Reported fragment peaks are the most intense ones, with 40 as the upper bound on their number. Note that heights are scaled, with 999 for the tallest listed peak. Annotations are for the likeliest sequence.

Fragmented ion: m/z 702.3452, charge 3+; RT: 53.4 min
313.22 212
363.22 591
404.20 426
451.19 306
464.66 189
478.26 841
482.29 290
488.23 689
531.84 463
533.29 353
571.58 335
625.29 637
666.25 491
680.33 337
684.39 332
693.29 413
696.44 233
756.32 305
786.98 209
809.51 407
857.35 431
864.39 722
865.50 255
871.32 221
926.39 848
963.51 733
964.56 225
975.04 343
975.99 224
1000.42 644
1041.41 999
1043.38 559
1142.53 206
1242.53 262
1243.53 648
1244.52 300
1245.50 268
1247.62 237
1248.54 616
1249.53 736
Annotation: 488.23 y5; 625.29 y6; 313.22 y6++; 756.32 y7; 857.35 y8; 464.66 y9++; 1043.38 y10; 1142.53 y11; 571.58 y11++; 786.98 y15++; 533.29 b2; 864.39 b5; 963.51 b6; 482.29 b6++; 1248.54 b9; 809.51 b12++; 696.44 parent-H2O+++; 865.50 b5 iso1; 964.56 b6 iso1
Match: [TMTpro]-IDDSEVVDATMHGNAAR
Estimated confidence: almost certain, 99%
Monoisotopic mass: 2104.0180 Da | Backbone bonds with an ion: 9 of 16 | Neutral mass: 2104.014 Da | Order not fixed by the main ion series: I1-D2, D3-E5, G13-R17

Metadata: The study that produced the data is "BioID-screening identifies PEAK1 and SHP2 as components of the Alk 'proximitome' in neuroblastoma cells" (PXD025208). The origin of the sample is Homo sapiens. Proteolysis: trypsin. MS2 spectra: CID, acquired on Orbitrap Fusion Lumos. Fragments were measured at unit resolution, so match them within 0.5 m/z.